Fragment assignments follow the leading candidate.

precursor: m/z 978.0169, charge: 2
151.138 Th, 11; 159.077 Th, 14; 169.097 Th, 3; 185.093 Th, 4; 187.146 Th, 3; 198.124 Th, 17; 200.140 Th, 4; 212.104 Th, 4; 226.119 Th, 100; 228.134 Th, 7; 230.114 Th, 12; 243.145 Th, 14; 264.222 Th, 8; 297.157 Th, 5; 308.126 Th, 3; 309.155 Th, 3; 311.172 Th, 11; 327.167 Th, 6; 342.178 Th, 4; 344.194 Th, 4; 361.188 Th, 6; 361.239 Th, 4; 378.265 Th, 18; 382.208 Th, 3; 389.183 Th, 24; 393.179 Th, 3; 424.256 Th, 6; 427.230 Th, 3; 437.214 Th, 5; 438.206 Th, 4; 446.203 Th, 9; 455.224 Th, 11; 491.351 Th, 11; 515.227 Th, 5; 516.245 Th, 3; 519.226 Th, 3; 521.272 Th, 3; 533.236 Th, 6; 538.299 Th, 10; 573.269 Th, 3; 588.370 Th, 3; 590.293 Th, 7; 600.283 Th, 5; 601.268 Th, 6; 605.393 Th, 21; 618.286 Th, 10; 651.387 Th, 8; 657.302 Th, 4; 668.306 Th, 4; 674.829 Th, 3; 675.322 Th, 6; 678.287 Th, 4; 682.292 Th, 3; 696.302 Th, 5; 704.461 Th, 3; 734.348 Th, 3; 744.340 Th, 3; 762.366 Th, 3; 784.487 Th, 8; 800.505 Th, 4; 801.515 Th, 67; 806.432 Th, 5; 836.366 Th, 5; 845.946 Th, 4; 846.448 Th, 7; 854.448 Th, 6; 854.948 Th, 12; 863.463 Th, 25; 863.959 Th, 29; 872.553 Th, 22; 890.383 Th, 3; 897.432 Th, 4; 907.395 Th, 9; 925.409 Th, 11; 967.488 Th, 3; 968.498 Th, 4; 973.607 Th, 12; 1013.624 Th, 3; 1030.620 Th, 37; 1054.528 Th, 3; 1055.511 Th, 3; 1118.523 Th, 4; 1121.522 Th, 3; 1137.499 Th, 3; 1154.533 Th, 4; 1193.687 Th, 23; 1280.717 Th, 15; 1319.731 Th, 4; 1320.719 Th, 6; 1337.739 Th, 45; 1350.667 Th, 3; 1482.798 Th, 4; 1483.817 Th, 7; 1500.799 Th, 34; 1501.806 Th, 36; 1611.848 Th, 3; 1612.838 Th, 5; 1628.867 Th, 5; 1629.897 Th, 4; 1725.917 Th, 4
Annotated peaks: 151.14 [y1]; 159.08 [b2]; 169.10 [AP internal]; 198.12 [PQ-28 internal]; 200.14 [NL-28 internal]; 212.10 [b3-18]; 226.12 [PQ internal]; 228.13 [NL internal]; 230.11 [b3]; 264.22 [y2]; 297.16 [APQ internal]; 308.13 [YGS internal]; 309.16 [b4-18]; 311.17 [PVN internal]; 327.17 [b4]; 342.18 [NLN internal]; 361.24 [y3-17]; 378.27 [y3]; 382.21 [APVN internal]; 389.18 [PQY internal]; 393.18 [YGTA internal]; 424.26 [PVNL internal]; 427.23 [a5]; 437.21 [b5-18]; 446.20 [PQYG internal]; 455.22 [b5]; 491.35 [y4]; 533.24 [PQYGS internal]; 538.30 [PVNLN internal]; 588.37 [y5-17]; 590.29 [a6]; 600.28 [b6-18]; 601.27 [b6-17]; 605.39 [y5]; 618.29 [b6]; 651.39 [PVNLNI internal]; 657.30 [b7-18]; 696.30 [PQYGSY internal]; 704.46 [y6]; 744.34 [b8-18]; 784.49 [y7-17]; 801.52 [y7]; 854.45 [y16-18^2+]; 854.95 [y16-17^2+]; 863.46 [y16^2+]; 863.96 [y16^2+ 13C]; 872.55 [y8]; 907.40 [b9-18]; 925.41 [b9]; 973.61 [y9]; 1030.62 [y10]; 1193.69 [y11]; 1280.72 [y12]; 1319.73 [y13-18]; 1320.72 [y13-17]; 1337.74 [y13]; 1482.80 [y14-18]; 1500.80 [y14]; 1501.81 [y14 13C]; 1611.85 [y15-17]; 1612.84 [y15-17 13C]; 1628.87 [y15]; 1725.92 [y16]
Peptide: TGAPQYGSYGTAPVNLNIK[+4.0251]
Estimated probability: 99%
Alternatives: n/a
Modifications: a SILAC label on K19
Elemental formula: C87H131[2H]4N23O28
Theoretical neutral mass: 1954.0098 Da
Error: +4.8 ppm
Bonds covered: 17 of 18
Species: Homo sapiens
Measured neutral mass: 1954.019 Da
Residues whose order the peaks leave open: T1-G2

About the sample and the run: The sample was taken from Homo sapiens. Recorded for this sample: strain: HAP1; material: cells; dose: 5 µM; time: 4 hours; extract: diGly (ubiquitin remnant) peptide enrichment. Peptides were generated by digestion with trypsin. Mass spectrometer: Q Exactive Plus. Fragmentation method: HCD.